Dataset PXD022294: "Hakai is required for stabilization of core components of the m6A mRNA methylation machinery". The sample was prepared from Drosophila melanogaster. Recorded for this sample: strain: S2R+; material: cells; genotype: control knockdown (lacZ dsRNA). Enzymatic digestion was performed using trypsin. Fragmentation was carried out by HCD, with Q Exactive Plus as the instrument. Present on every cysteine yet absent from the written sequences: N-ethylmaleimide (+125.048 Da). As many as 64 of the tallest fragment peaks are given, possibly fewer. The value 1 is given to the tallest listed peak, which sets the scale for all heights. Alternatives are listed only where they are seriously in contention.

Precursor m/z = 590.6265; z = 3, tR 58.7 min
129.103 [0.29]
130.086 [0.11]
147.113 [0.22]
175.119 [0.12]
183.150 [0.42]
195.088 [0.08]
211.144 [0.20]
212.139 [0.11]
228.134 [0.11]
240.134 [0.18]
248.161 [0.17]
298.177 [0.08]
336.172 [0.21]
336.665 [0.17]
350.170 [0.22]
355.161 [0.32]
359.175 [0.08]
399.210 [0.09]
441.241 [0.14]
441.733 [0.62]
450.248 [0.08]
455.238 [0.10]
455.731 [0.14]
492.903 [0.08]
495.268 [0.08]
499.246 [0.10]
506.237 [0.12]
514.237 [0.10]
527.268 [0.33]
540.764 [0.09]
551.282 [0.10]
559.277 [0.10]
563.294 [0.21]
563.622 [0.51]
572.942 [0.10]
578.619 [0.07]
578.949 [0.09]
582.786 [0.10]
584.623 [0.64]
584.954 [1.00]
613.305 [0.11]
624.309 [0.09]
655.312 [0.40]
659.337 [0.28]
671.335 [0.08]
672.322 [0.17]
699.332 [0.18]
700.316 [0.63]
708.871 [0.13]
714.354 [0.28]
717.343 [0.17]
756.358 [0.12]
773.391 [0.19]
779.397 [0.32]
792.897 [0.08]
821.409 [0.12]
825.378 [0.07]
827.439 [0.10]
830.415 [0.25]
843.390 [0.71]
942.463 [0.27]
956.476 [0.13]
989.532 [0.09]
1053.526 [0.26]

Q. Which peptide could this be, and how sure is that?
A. QGSLHGHPISTPYM[Oxidation]TK (prob. 99%)

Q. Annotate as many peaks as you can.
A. y1 147.11, y2 248.16, y5 655.31, y6 756.36, y7 843.39, y8 956.48, y9 1053.53, y9^2 527.27, y11^2 624.31, y14^2 792.90, y15^2 821.41, b7 717.34, b7^2 359.18, y1-H2O 129.10, y1-NH3 130.09, y7-CH4SO 779.40, y7-H2O 825.38, y9-CH4SO 989.53, y9-CH4SO^2 495.27, b5-NH3 506.24, b7-H2O 699.33, b7-NH3 700.32, b7-H2O^2 350.17, b9-H2O^2 455.24, b9-NH3^2 455.73, b10-NH3^2 499.25, parent-H2O^3 584.62, parent-NH3^3 584.95, PI-CO internal 183.15, HG internal 195.09, PI internal 211.14, PIS internal 298.18, PISTPY internal 659.34

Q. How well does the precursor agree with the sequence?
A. From the calculated m/z, 590.6262, an error of +0.6 ppm follows.